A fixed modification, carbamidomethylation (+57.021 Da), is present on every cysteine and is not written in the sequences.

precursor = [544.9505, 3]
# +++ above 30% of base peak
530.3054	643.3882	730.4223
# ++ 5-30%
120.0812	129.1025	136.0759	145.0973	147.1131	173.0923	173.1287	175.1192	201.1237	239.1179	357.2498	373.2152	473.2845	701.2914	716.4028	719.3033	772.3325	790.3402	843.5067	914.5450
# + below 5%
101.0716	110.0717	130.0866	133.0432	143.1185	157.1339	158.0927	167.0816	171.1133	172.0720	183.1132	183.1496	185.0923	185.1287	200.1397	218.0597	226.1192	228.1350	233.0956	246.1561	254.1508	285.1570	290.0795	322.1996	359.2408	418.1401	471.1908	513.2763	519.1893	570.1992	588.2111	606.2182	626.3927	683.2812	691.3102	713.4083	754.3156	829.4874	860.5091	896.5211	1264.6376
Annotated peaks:
y1 +R	175.1192
y2 +A	246.1561
y3 +L	359.2408
y4 +N	473.2845
y5 +G	530.3054
y6 +L	643.3882
y6²⁺	322.1996
y7 +S	730.4223
y8 +L	843.5067
y9 +A	914.5450
b2 +TA	173.0923
b5 +GCE	519.1893
b6 +S	606.2182
b7 +L	719.3033
b8 +A	790.3402
y1-NH3	158.0927
y5-NH3	513.2763
b6-H2O	588.2111
b7-H2O	701.2914
b8-H2O	772.3325
a2	145.0973
a7	691.3102
internal-LG-CO	143.1185
internal-LA-CO	157.1339
internal-LG	171.1133
internal-GN	172.0720
internal-SL-CO	173.1287
internal-SL-H2O	183.1132
internal-LA	185.1287
internal-NL-CO	200.1397
internal-SL	201.1237
internal-GC	218.0597
internal-NL	228.1350
internal-LGN	285.1570
internal-CE	290.0795
internal-AGCE	418.1401
imm(C(cam))	133.0432
Sequences that fit:
1. TAGCESLALSLGNLAR (near certain)
Modifications: only the fixed ones
Elemental formula: C67H117N21O24S
Bond coverage: 12 of 15
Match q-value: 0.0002
Order taken from the database: T1-A2, G3-E5

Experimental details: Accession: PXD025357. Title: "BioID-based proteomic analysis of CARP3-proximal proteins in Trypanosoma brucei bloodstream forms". Sample source (organism): Trypanosoma brucei. Sample conditions: material: cells; time: bloodstream form. Digestion was done with trypsin. The data come from Q Exactive. Fragment m/z values are singly charged equivalents where a charge could be assigned, and as recorded otherwise.